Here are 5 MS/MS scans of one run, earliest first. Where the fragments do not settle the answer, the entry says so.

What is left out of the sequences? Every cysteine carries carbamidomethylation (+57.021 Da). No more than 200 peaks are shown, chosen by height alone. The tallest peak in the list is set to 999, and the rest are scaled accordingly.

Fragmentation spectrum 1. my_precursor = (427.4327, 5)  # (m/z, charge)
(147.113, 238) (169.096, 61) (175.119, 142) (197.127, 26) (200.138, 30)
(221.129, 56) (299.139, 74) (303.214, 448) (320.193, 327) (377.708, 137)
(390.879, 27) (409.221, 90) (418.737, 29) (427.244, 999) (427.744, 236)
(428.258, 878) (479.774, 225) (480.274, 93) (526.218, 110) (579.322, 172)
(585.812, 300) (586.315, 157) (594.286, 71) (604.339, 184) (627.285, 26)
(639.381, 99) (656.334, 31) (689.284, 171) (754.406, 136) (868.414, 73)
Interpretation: VTHAVAVDPAPDLRAEADKR with an M+2 precursor
Conf.: strong
Mods: none; Cleavages seen: 6 of 19; Order not fixed by the main ion series: V1-A4, V5-A6, V7-A10, P11-D12, L13-D18
Marked peaks: internal PA 169.096 | y1 175.119 | y2 303.214 | y10^3 390.879 | b4 409.221 | y8^2 479.774 | y8^2 iso1 480.274 | b6 579.322 | y10^2 585.812 | y10^2 iso1 586.315

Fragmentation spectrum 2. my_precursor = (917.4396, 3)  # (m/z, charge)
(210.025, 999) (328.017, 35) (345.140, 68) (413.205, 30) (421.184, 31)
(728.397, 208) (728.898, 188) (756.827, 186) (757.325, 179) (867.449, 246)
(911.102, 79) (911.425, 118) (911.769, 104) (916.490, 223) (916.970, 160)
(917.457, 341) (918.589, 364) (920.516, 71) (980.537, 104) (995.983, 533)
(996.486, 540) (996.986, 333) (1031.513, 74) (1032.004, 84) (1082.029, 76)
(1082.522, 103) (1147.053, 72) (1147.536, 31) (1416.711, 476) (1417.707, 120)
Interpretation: QSEIETAPNVGNEESAKFIQGVCNK with an M+1 precursor
Conf.: weak
Marked peaks: b3 345.140 | y3 421.184 | parent-18^3 911.102 | parent-17^3 911.425 | y18^2 995.983 | y18^2 iso1 996.486 | y18^2 iso2 996.986 | y19^2 1031.513 | y20^2 1082.029 | y20^2 iso1 1082.522

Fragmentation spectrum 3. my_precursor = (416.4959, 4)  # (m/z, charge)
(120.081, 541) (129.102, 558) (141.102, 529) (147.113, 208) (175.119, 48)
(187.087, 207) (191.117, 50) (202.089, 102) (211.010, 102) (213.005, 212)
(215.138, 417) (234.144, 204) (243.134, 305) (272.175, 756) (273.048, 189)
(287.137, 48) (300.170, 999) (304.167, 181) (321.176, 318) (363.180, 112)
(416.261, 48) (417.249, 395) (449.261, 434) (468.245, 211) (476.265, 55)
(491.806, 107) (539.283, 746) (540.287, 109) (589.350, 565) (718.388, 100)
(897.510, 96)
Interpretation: GKKVGEALNLLAFSSK with an M+1 precursor
Conf.: strong
Mods: none; Cleavages seen: 6 of 15; Order not fixed by the main ion series: G1-N9
Marked peaks: F immonium 120.081 | y1-18 129.102 | y1 147.113 | y2 234.144 | y3 321.176 | b9^2 449.261 | y4 468.245 | y5 539.283 | y5 iso1 540.287 | b12-17^2 589.350 | b9 897.510

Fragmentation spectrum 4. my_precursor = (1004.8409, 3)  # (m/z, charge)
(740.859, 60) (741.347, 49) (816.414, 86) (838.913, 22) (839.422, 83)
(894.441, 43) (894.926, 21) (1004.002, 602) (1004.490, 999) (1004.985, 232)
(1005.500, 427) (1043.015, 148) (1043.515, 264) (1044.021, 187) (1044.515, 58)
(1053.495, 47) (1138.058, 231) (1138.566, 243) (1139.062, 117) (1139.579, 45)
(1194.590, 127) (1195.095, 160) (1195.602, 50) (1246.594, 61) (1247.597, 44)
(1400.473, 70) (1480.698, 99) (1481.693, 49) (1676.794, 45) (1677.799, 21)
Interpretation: FFNTLLGLNWQPVPHPFADHAQFSAR with an M+2 precursor
Conf.: weak
Could also be: FFN[+0.9840]TLLGLNWQPVPHPFADHAQFSAR with an M+1 precursor [very weak]
Deamidation and a 13C precursor both add about 1 Da.
Marked peaks (first sequence): y13^2 740.859 | y7 816.414 | y15^2 838.913 | y15^2 iso1 839.422 | y16-17^2 894.441 | y20^2 1138.058 | y20^2 iso1 1138.566 | y20^2 iso2 1139.062 | y21^2 1194.590 | y21^2 iso1 1195.095 | y21^2 iso2 1195.602 | y11 1246.594 | y11 iso1 1247.597 | y13 1480.698 | y13 iso1 1481.693 | y15 1676.794 | y15 iso1 1677.799

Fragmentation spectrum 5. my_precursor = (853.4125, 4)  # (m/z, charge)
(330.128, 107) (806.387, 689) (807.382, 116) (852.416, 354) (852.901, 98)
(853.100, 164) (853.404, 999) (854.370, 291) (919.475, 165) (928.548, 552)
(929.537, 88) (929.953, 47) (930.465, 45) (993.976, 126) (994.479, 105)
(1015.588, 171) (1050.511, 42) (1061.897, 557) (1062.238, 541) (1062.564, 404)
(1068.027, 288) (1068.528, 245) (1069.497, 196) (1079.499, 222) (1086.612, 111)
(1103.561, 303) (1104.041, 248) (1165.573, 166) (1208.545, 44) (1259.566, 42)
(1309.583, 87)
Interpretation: AVNWSDDRDSIKQLTEQITECLSENESIK with an M+2 precursor
Conf.: strong
Mods: only the fixed ones; Cleavages seen: 8 of 28; Order not fixed by the main ion series: A1-I11, K12-E16, S23-K29
Marked peaks: y7 806.387 | y8 919.475 | b16^2 929.953 | b17^2 993.976 | b17^2 iso1 994.479 | b18^2 1050.511 | y9 1079.499 | b20^2 1165.573 | y10 1208.545 | b11 1259.566 | y11 1309.583

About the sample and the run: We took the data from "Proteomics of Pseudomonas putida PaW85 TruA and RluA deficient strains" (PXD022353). Species of origin: Pseudomonas putida KT2440. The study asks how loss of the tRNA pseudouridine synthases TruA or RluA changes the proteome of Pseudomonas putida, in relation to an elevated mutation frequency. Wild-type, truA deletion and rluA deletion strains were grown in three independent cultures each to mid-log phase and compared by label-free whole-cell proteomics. The proteins had been digested by trypsin. The mass spectrometer was LTQ Orbitrap XL.